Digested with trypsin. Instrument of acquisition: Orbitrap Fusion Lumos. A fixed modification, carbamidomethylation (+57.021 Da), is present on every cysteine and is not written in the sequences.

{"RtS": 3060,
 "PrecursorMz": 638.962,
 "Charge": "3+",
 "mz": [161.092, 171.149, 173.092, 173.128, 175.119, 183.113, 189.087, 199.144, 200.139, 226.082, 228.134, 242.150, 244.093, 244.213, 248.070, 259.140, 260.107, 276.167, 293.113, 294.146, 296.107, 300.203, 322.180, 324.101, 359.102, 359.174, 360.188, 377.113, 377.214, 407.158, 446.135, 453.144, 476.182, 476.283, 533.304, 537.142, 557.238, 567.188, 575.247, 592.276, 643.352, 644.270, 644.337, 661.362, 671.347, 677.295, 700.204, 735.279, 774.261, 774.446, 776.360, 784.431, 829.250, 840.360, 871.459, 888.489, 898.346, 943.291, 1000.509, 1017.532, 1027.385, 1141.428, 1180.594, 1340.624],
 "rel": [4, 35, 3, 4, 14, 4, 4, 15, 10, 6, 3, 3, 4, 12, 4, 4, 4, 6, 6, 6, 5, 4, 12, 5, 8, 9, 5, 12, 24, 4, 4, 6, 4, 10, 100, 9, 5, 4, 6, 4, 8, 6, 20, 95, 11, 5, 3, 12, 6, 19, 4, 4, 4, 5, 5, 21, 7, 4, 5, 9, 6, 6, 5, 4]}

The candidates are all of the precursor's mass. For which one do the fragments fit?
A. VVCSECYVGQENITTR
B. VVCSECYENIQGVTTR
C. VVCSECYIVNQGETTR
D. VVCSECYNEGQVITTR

B. Per candidate, the matched b and y ions number 11 for A, 18 for B, 11 for C and 13 for D.

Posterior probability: 0.99
Peak identities:
175.119	y1
276.167	y2
377.214	y3
476.283	y4
533.304	y5
661.362	y6
774.446	y7
888.489	y8
1017.532	y9
1180.594	y10
1340.624	y11
199.144	b2
359.174	b3
575.247	b5
735.279	b6
898.346	b7
1027.385	b8
1141.428	b9
259.140	y2-NH3
360.188	y3-NH3
643.352	y6-H2O
644.337	y6-NH3
322.180	y6-H2O++
871.459	y8-NH3
1000.509	y9-NH3
557.238	b5-H2O
171.149	a2
200.139	internal-NI-CO
226.082	internal-EN-H2O
228.134	internal-NI
242.150	internal-IQ
244.093	internal-EN
248.070	internal-CS
260.107	internal-VC
293.113	internal-YE
296.107	internal-CY-CO
324.101	internal-CY
359.102	internal-CSE-H2O
377.113	internal-CSE
407.158	internal-YEN
453.144	internal-ECY
476.182	internal-VCSE
537.142	internal-CSEC
567.188	internal-CYEN